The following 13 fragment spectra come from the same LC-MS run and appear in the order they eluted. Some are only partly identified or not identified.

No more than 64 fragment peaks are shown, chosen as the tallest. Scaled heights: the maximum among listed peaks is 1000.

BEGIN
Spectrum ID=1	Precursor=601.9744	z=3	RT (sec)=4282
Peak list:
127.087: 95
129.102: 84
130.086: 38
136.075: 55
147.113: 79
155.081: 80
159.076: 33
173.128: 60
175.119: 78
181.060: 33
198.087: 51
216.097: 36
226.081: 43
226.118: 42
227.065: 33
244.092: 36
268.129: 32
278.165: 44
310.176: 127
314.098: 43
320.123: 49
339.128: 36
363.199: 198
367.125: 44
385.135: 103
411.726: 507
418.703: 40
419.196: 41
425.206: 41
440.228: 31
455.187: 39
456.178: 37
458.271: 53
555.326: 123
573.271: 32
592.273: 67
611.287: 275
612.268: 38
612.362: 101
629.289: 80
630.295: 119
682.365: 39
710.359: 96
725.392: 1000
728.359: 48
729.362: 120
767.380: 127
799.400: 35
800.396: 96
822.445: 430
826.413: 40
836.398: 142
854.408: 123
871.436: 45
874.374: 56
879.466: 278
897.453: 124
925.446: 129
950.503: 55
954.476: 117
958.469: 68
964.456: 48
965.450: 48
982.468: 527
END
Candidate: RGPNGEVGSAGPP[Oxidation]GPP[Oxidation]GLR
Estimated probability: 0.75
Runners-up: none of these, 0.25
Interpreted peaks: 725.39 y(7), 982.47 b(11), 411.73 y(8)++, 822.45 y(8), 879.47 y(9), 611.29 b(6), 363.20 y(7)++, 836.40 b(9)-H2O, 925.45 b(10), 767.38 b(8), 897.45 a(10), 555.33 y(5), 854.41 b(9), 954.48 a(11), 710.36 b(7), 127.09 GP-CO internal, 155.08 GP internal, 175.12 y(1), 950.50 y(10), 458.27 y(4), 198.09 GSA-H2O internal, 965.45 b(11)-NH3, 964.46 b(11)-H2O, 278.17 y(5)++, 226.12 AGP internal, 419.20 b(9)-NH3++, 826.41 a(9), 418.70 b(9)-H2O++, 682.37 a(7), 216.10 GSA internal, 159.08 SA internal, 268.13 GPP[Oxidation] internal

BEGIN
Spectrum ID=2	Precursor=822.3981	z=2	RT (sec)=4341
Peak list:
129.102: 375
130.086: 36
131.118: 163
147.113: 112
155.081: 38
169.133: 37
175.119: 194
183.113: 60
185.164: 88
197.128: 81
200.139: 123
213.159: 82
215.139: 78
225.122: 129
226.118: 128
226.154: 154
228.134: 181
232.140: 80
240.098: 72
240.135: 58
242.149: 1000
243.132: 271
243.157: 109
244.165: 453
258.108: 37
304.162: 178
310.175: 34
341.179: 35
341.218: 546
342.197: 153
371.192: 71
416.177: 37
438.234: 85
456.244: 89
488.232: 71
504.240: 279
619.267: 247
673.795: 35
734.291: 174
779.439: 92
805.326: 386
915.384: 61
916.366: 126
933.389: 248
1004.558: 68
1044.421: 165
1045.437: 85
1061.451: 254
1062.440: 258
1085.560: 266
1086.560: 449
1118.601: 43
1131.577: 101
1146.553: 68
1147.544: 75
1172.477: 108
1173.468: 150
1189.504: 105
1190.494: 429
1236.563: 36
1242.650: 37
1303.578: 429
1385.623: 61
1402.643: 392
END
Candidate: IQVLQ[Deamidated]QQADDAEER
Estimated probability: 0.70
Runners-up: IQVLQQ[Deamidated]QADDAEER, 0.30
Too few site-determining ions to place the modification firmly.
Interpreted peaks under the best match: 242.15 b(2), 341.22 b(3), 1303.58 y(11), 1190.49 y(10), 1402.64 y(12), 805.33 y(7), 504.24 y(4), 243.13 LQ[Deamidated] internal, 1061.45 y(9), 933.39 y(8), 619.27 y(5), 175.12 y(1), 228.13 QV internal, 304.16 y(2), 734.29 y(6), 1044.42 y(9)-NH3, 1173.47 y(10)-NH3, 225.12 b(2)-NH3, 916.37 y(8)-NH3, 200.14 QV-CO internal, 1172.48 y(10)-H2O, 185.16 VL-CO internal, 213.16 VL internal, 215.14 LQ[Deamidated]-CO internal, 371.19 LQ[Deamidated]Q internal, 915.38 y(8)-H2O, 1385.62 y(12)-NH3, 258.11 Q[Deamidated]Q internal, 416.18 y(3)-NH3

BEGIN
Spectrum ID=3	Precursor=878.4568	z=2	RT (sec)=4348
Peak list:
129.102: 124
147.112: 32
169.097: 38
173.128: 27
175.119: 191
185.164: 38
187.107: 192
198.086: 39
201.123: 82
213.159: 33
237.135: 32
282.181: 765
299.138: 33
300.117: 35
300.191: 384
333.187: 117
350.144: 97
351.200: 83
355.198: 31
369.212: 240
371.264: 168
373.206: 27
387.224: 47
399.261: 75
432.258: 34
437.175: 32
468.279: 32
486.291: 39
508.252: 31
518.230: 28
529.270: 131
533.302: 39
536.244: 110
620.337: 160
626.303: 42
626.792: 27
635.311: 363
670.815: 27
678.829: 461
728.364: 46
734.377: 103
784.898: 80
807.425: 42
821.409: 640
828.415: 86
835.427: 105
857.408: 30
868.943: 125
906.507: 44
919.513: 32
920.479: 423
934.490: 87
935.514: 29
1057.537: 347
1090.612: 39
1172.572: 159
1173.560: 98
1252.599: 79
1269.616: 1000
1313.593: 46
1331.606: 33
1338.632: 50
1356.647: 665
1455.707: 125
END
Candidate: VSLVSPDHVSNSTVSAR via the M+1 peak
Estimated probability: 0.99
Chemical formula: C73H123N23O27
Protein match: Uncharacterized protein C2orf55 (C2orf55, H9EYH9)
Interpreted peaks: 1269.62 y(12), 282.18 b(3)-H2O, 1356.65 y(13), 821.41 y(8), 678.83 y(13)++, 920.48 y(9), 300.19 b(3), 635.31 y(12)++, 1057.54 y(10), 187.11 b(2), 175.12 y(1), 371.26 a(4), 620.34 y(6), 1172.57 y(11), 529.27 y(10)++, 1455.71 y(14), 868.94 parent-H2O++, 333.19 y(3), 536.24 PDHVS internal, 835.43 b(8), 734.38 y(7), 350.14 PDH internal, 934.49 b(9), 828.42 y(16)++, 201.12 SL internal, 784.90 y(15)++, 1252.60 y(12)-NH3, 399.26 b(4), 1338.63 y(13)-H2O, 387.22 SLVS internal, 728.36 y(14)++, 906.51 a(9), 626.30 y(12)-H2O++, 533.30 y(5), 486.29 b(5), 185.16 LV-CO internal, 169.10 b(2)-H2O, 300.12 SPD internal, 432.26 y(4), 213.16 LV internal, 237.14 HV internal, 468.28 b(5)-H2O, 437.18 SPDH internal, 173.13 SL-CO internal, 626.79 y(12)-NH3++

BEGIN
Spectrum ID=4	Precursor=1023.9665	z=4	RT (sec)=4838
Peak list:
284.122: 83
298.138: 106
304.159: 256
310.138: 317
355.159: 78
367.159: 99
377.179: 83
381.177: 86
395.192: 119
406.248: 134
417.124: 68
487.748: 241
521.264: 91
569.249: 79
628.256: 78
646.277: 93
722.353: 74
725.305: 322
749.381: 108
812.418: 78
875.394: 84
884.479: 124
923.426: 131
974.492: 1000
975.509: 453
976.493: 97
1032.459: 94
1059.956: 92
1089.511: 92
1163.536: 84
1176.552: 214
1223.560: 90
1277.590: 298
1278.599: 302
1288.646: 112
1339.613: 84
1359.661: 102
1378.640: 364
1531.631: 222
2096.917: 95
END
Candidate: EPAPPN[Deamidated]GSAAEPPAEAGSREENQAGPEATTSDPQDLDMKK via the M+2 peak
Estimated probability: 0.50
Runners-up: EPAPPNGSAAEPPAEAGSREEN[Deamidated]QAGPEATTSDPQDLDMKK via the M+2 peak, 0.05; none of these, 0.45
Interpreted peaks under the best match: 974.49 y(8), 1378.64 y(12), 310.14 PPN[Deamidated] internal, 1278.60 y(11) M+1, 1277.59 y(11), 487.75 y(8)++, 1176.55 y(10), 406.25 y(3), 395.19 b(4), 749.38 y(6), 298.14 b(3), 367.16 PPN[Deamidated]G internal, 646.28 b(7)-H2O, 1089.51 y(9), 521.26 y(4), 381.18 APPN[Deamidated] internal, 875.39 b(10)-H2O, 284.12 GPE internal, 377.18 b(4)-H2O, 569.25 PQDLD internal, 355.16 AGPE internal

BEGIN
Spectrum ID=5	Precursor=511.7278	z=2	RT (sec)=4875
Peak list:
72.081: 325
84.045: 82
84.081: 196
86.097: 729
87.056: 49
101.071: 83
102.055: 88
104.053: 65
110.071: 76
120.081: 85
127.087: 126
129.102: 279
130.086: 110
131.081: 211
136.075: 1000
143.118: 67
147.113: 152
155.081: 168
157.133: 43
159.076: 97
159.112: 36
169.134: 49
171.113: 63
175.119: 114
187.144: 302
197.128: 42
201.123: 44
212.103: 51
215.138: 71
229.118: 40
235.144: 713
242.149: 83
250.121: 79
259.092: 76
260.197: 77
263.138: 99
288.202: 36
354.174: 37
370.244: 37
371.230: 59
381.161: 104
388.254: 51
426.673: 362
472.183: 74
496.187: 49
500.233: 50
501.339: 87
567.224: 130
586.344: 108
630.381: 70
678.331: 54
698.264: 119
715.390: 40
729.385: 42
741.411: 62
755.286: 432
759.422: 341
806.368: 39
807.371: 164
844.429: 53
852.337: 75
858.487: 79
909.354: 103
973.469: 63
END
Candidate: LGPGMADMCK
Estimated probability: 0.99
Chemical formula: C41H71N11O13S3
Interpreted peaks: 86.10 imm L/I, 755.29 y(7), 426.67 y(8)++, 129.10 y(1)-H2O, 84.08 imm K-NH3, 147.11 y(1), 567.22 y(5), 698.26 y(6), 130.09 y(1)-NH3, 381.16 y(3), 909.35 y(9), 250.12 y(2), 852.34 y(8), 472.18 PGMAD internal, 143.12 a(2), 104.05 imm M, 171.11 b(2), 212.10 GPG internal, 496.19 y(4)

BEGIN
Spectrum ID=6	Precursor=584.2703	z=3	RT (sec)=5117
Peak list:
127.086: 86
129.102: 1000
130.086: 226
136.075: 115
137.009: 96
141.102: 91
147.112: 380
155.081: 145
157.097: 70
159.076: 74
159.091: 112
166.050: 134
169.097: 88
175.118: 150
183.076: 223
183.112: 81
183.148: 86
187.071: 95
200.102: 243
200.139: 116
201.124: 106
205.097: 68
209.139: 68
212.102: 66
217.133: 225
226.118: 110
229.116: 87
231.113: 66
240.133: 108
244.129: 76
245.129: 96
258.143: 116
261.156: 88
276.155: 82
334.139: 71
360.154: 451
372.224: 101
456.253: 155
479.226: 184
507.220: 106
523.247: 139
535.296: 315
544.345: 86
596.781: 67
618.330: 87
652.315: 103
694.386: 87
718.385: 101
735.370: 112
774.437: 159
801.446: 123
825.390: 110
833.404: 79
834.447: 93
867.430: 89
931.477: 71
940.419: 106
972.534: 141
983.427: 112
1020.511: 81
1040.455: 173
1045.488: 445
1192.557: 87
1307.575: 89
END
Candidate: AQPFDFPDDNQNSKK
Estimated probability: 0.99
Chemical formula: C76H111N21O27
Protein match: Gap junction protein (GJA1, F7C314)
Interpreted peaks: 129.10 y(1)-H2O, 360.15 PFD internal, 1045.49 y(9), 147.11 y(1), 200.10 b(2), 130.09 y(1)-NH3, 183.08 b(2)-NH3, 523.25 y(9)++, 507.22 PFDF internal, 718.39 y(6), 1307.58 y(11), 1192.56 y(10), 833.40 y(7), 596.78 y(10)++

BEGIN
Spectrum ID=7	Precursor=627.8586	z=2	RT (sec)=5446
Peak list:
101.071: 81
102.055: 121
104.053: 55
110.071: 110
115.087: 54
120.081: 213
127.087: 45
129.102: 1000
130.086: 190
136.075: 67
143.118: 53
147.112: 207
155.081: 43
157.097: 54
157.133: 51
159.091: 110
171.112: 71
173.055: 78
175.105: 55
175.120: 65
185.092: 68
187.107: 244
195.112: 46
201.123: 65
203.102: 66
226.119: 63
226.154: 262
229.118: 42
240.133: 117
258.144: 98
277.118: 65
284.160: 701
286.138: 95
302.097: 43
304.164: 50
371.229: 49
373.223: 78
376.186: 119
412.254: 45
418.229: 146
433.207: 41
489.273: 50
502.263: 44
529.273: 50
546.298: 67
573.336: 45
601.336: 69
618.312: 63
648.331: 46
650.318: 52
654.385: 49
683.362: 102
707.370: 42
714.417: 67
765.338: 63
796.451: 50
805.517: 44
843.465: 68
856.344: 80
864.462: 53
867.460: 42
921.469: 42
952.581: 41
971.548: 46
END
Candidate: PKFEVIEKPPA
Estimated probability: 0.99
Chemical formula: C60H95N13O16
Interpreted peaks: 284.16 y(3), 226.15 b(2), 187.11 y(2), 120.08 imm F, 102.06 imm E, 376.19 FEV internal, 373.22 b(3), 601.34 b(5), 843.47 b(7), 714.42 b(6), 489.27 FEVI internal, 654.39 y(6), 371.23 IEK internal, 971.55 b(8), 573.34 a(5), 412.25 y(4), 502.26 b(4)

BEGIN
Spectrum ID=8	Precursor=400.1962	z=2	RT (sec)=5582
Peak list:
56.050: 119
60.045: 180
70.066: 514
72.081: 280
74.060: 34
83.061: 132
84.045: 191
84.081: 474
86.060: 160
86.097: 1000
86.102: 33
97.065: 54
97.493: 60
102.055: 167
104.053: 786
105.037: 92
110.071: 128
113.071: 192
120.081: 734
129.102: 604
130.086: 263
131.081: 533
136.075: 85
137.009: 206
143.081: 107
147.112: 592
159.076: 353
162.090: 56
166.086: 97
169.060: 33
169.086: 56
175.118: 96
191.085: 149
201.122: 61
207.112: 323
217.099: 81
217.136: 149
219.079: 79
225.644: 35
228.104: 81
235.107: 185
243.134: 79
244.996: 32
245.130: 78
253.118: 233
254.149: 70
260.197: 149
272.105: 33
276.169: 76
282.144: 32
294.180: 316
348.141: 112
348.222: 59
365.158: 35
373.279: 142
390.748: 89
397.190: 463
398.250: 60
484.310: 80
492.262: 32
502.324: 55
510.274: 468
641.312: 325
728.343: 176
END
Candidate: ASMLCFK
Estimated probability: 0.99
Chemical formula: C35H58N8O9S2
Interpreted peaks: 86.10 imm L/I, 104.05 imm M, 120.08 imm F, 129.10 y(1)-H2O, 147.11 y(1), 131.08 a(2), 84.08 imm K-NH3, 510.27 y(4), 397.19 y(3), 159.08 b(2), 641.31 y(5), 294.18 y(2), 130.09 y(1)-NH3, 60.05 imm S, 728.34 y(6), 191.09 SM-CO internal, 217.14 ML-CO internal, 348.14 MLC internal, 217.10 LC internal, 219.08 SM internal, 245.13 ML internal, 276.17 y(2)-H2O, 272.11 b(3)-H2O, 492.26 y(4)-H2O

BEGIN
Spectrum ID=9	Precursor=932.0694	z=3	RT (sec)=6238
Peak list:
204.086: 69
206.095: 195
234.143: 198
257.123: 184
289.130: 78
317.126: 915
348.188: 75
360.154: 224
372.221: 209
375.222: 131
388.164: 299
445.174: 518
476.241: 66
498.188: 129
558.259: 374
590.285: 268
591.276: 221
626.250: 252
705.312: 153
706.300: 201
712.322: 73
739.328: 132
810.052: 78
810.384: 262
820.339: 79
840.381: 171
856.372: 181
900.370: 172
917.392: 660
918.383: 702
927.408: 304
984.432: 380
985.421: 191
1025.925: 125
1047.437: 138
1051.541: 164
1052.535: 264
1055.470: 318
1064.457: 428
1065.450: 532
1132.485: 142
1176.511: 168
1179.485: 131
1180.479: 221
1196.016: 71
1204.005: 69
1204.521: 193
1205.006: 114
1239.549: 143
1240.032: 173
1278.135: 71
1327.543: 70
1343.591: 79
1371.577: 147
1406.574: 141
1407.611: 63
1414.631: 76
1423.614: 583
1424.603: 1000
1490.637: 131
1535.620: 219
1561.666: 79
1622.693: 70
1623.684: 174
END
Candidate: MGQAGSTISNSHAQPFDFPDDN[Deamidated]QNSK
Estimated probability: 0.65
Runners-up: MGQAGSTISN[Deamidated]SHAQPFDFPDDNQNSK, 0.10; MGQAGSTISNSHAQ[Deamidated]PFDFPDDNQNSK, 0.10; MGQAGSTISNSHAQPFDFPDDNQ[Deamidated]NSK, 0.05
Too few site-determining ions to place the modification firmly.
Protein match: Gap junction protein (GJA1, F7C314)
Interpreted peaks under the best match: 1424.60 y(12), 317.13 b(3), 918.38 y(8), 1065.45 y(9), 388.16 b(4), 360.15 PFD internal, 591.28 y(5), 1180.48 y(10), 1535.62 y(13)-NH3, 706.30 y(6), 234.14 y(2), 257.12 GQA internal, 856.37 b(17)-H2O++, 1623.68 y(14), 900.37 y(8)-H2O, 1239.55 y(23)++, 1406.57 y(12)-H2O, 1047.44 y(9)-H2O, 289.13 a(3), 348.19 y(3), 1327.54 y(11), 1204.01 y(22)++, 476.24 y(4)

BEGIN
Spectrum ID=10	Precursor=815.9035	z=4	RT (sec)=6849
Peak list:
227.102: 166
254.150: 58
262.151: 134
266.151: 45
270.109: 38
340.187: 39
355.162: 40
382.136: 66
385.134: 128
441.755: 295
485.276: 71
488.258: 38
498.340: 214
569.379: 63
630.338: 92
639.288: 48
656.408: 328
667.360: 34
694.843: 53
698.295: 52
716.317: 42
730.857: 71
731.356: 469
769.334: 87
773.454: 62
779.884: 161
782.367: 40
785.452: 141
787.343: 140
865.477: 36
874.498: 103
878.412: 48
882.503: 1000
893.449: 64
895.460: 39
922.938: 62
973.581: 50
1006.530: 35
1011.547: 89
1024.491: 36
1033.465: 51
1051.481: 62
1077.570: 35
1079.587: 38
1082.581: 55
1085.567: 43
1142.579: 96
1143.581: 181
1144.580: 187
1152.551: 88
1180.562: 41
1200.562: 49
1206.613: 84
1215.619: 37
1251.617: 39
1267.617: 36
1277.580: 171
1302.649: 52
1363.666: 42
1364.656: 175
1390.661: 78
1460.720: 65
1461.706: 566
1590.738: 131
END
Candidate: ASLEEEGAPGDDPSGRPATPELAEPESAPILR via the M+2 peak
Estimated probability: 0.90
Chemical formula: C138H220N38O53
Interpreted peaks: 882.50 y(8), 656.41 y(6), 441.76 y(8)++, 498.34 y(4), 785.45 y(7), 787.34 b(8), 385.13 PGDD internal, 1011.55 y(9), 769.33 b(8)-H2O, 569.38 y(5), 254.15 b(3)-H2O, 1082.58 y(10), 698.30 b(7)-H2O, 355.16 EGAP internal, 340.19 PEL internal, 270.11 PGD internal, 865.48 y(8)-NH3

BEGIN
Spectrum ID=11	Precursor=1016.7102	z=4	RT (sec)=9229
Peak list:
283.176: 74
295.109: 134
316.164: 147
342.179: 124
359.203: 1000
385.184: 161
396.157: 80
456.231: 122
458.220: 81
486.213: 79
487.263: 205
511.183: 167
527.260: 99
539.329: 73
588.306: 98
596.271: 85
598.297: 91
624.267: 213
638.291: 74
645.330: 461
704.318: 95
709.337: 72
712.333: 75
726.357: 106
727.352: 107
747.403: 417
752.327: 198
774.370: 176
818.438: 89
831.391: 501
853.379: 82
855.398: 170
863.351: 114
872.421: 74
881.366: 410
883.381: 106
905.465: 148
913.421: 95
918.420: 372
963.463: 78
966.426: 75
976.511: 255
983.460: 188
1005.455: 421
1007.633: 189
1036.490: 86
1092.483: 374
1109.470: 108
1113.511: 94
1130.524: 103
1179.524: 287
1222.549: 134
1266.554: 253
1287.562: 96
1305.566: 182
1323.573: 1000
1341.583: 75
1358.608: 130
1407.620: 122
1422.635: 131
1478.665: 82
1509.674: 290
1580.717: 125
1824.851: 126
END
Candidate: MYTDIQEPMLNAAQEQFGGNPFASVGSSSSSGEGTQPSR via the M+1 peak
Estimated probability: 0.95
Chemical formula: C170H260N48O64S2
Protein match: Ubiquilin-2 (UBQLN2, F6TBT9)
Interpreted peaks: 359.20 y(3), 1323.57 y(14), 831.39 y(8), 645.33 y(6), 1005.46 y(10), 881.37 b(7), 1092.48 y(11), 918.42 y(9), 1509.67 y(16), 1179.52 y(12), 1266.55 y(13), 624.27 b(5), 487.26 y(4), 752.33 b(6), 1305.57 y(14)-H2O, 774.37 y(7), 855.40 y(18)-H2O++, 511.18 b(4), 385.18 NAAQ internal, 316.16 PFA internal, 1222.55 b(10), 295.11 b(2), 1422.64 y(15), 1824.85 y(19), 1580.72 y(17), 342.18 y(3)-NH3, 1407.62 b(12), 863.35 b(7)-H2O, 1109.47 b(9), 527.26 PMLNA internal, 588.31 y(5), 598.30 PMLNAA internal, 596.27 a(5), 1478.67 b(13), 853.38 a(7), 458.22 TDIQ internal, 396.16 b(3)

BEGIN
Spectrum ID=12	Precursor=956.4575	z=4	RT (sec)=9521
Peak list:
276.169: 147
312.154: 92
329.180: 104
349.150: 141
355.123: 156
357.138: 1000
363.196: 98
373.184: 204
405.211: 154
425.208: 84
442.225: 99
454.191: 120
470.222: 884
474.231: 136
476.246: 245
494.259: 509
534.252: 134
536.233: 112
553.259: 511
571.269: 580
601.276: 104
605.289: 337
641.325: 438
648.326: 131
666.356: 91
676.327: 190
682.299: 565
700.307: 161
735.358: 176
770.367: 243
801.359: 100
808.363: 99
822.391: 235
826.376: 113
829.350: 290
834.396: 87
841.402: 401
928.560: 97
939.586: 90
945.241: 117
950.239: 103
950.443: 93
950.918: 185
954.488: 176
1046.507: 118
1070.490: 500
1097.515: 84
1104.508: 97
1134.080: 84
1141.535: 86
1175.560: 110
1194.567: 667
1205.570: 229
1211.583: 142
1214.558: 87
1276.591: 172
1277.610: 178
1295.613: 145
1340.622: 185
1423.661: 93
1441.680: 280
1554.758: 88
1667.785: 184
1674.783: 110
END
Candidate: GQYYGGSLPNVNQIGSGTMDLPFQTPFQSSGLDTSR via the M+3 peak
Estimated probability: 0.85
Runners-up: none of these, 0.15
Chemical formula: C166H251N45O57S
Protein match: CREB-regulated transcription coactivator 1 isoform 1 (CRTC1, I2CTY8)
Interpreted peaks: 1194.57 y(11), 822.39 y(8), 373.18 PFQ internal, 1667.79 y(15), 1277.61 y(12)-H2O, 735.36 y(7), 1276.59 y(24)-H2O++, 1295.61 y(12), 349.15 b(3), 474.23 PFQT internal, 648.33 y(6), 826.38 b(8), 1674.78 b(17)-H2O, 808.36 b(8)-H2O, 363.20 y(3), 1423.66 y(13), 950.44 y(9), 666.36 PNVNQI internal, 834.40 y(15)++, 1097.52 y(10), 425.21 PNVN internal

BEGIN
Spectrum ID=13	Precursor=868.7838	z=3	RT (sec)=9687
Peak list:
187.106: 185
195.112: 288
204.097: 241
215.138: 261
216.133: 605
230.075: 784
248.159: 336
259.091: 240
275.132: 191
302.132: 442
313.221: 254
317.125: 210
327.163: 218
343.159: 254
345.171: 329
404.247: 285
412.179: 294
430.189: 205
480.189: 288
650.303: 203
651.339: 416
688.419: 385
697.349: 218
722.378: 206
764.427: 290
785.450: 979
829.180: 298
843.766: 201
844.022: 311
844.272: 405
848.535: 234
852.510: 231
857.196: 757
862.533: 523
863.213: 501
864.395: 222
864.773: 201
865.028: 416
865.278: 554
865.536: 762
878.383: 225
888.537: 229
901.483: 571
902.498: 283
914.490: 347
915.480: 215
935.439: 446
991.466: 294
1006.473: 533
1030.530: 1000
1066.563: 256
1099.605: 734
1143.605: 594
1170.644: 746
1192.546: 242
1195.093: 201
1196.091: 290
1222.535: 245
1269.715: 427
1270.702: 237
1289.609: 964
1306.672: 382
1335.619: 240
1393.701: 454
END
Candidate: SKEEAFDAICQLVAGKEPANVGVTK
Estimated probability: 0.99
Chemical formula: C113H186N30O38S
Protein match: Tubulin polymerization-promoting protein family member 3 (TPPP3, A0A5F8APG9)
Interpreted peaks: 1030.53 y(20)++, 785.45 y(8), 1170.64 y(12), 1099.61 y(11), 216.13 b(2), 1269.72 y(13), 914.49 y(9), 248.16 y(2), 345.17 b(3), 412.18 EPAN internal, 991.47 b(9), 404.25 y(4), 1222.54 b(11), 1335.62 b(12), 878.38 b(8), 327.16 b(3)-H2O, 1195.09 y(23)++

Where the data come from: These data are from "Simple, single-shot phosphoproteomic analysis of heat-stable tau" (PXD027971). Species in the dataset: Macaca mulatta and Rattus norvegicus. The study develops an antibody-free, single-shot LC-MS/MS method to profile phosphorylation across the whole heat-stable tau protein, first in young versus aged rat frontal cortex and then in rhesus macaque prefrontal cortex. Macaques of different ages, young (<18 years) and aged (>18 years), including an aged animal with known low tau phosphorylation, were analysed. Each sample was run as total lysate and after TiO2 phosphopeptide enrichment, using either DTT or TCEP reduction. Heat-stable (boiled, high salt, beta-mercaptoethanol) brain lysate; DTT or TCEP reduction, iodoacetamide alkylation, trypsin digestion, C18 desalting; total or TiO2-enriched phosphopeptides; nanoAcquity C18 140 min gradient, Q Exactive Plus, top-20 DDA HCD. Recorded for this sample: material: dorsolateral prefrontal cortex; time: 19.5 years of age; age group: aged, low tau phosphorylation; extract: heat-stable fraction, total lysate (unenriched). Proteins were digested with trypsin.